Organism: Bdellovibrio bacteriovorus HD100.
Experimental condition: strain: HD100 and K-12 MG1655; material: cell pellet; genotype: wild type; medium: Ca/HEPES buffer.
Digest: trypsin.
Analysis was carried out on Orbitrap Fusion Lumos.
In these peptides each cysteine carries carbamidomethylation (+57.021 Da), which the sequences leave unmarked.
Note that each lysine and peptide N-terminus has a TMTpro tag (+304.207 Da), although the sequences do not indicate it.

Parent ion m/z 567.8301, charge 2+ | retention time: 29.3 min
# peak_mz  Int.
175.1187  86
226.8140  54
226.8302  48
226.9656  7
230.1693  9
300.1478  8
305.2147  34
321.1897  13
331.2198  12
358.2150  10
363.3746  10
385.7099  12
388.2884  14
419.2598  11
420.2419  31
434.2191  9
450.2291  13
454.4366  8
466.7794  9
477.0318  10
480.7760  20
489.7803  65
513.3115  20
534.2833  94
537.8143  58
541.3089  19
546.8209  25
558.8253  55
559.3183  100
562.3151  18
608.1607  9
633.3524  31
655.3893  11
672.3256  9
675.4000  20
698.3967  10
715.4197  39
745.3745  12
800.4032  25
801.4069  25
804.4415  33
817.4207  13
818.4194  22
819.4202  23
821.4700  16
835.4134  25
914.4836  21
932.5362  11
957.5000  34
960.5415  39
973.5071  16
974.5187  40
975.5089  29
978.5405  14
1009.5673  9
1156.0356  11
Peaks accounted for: y1 = 175.1187; y2 = 331.2198; y6 = 715.4197; y6²⁺ = 358.2150; b1 = 420.2419; b3 = 562.3151; b4 = 675.4000; b5 = 804.4415; b6 = 960.5415; b6²⁺ = 480.7760; y6-NH3 = 698.3967; precursor-H2O²⁺ = 558.8253; precursor-NH3²⁺ = 559.3183; whole tag = 305.2147
Ranking:
- DAALERR, probability 90%
Mods: only the fixed ones; Theoretical neutral mass: 1133.6478 Da; Explained intensity: 36%; Bonds covered: 5 of 6; Protein: Chaperone protein ClpB (clpB, Q6MIV0); Protein positions: 322-328; Species: Bdellovibrio bacteriovorus; Observed mass: 1133.646 Da; Order taken from the database: none